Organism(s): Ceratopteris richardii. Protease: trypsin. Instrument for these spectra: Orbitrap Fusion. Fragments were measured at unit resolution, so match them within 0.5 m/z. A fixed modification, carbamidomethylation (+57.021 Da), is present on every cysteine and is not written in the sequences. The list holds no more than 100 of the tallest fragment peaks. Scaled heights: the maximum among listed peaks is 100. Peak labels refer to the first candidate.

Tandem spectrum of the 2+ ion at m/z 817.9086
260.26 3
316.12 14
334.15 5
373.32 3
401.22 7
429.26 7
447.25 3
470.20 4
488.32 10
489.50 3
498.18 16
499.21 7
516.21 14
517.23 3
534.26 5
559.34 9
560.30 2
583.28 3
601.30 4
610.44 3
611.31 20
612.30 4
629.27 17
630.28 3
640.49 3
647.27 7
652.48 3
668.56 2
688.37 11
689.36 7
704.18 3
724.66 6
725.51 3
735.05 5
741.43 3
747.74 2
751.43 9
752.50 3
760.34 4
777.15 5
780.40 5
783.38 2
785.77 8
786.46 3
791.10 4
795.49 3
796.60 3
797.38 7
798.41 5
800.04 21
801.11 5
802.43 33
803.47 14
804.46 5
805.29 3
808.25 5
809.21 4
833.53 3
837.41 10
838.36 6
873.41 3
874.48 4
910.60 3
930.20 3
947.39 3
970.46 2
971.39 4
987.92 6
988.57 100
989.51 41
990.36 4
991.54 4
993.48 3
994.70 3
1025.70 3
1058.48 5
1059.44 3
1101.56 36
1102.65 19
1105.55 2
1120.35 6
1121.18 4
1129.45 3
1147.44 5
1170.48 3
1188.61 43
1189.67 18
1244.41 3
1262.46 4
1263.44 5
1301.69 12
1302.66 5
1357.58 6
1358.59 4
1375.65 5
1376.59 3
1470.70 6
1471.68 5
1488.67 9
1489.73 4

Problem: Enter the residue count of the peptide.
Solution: 14 residues in total.

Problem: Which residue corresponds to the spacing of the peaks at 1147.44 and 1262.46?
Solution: Peak-to-peak difference 115.02; matches aspartate (D), residue mass 115.03.

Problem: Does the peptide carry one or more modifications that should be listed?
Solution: Yes, report oxidation on M3.

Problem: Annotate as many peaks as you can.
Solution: 260.26 y2 +IK, 373.32 y3 +I, 488.32 y4 +D, 559.34 y5 +A, 688.37 y6 +E, 802.43 y7 +N, 988.57 y8 +W, 1101.56 y9 +I, 1188.61 y10 +S, 1301.69 y11 +L, 334.15 b3 +EGM[+15.9949], 447.25 b4 +L, 534.26 b5 +S, 647.27 b6 +I, 947.39 b8 +WN, 1147.44 b10 +EA, 1262.46 b11 +D, 1375.65 b12 +I, 1488.67 b13 +I, 970.46 y8-H2O, 316.12 b3-H2O, 429.26 b4-H2O, 516.21 b5-H2O, 629.27 b6-H2O, 1058.48 b9-H2O, 1129.45 b10-H2O, 1244.41 b11-H2O, 1357.58 b12-H2O, 1470.70 b13-H2O, 489.50 y4 M+1, 517.23 b5-H2O M+1, 560.30 y5 M+1, 803.47 y7 M+1, 989.51 y8 M+1, 1102.65 y9 M+1, 1189.67 y10 M+1, 1302.66 y11 M+1, 1376.59 b12 M+1, 1489.73 b13 M+1

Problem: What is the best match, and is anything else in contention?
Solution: EGM[+15.9949]LSIWNEADIIK
Reliability: 0.99

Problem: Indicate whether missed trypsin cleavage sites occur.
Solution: Zero.

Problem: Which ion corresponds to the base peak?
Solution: Peak at m/z 988.57, assigned y8: the last 8 residues (WNEADIIK), charge 1+.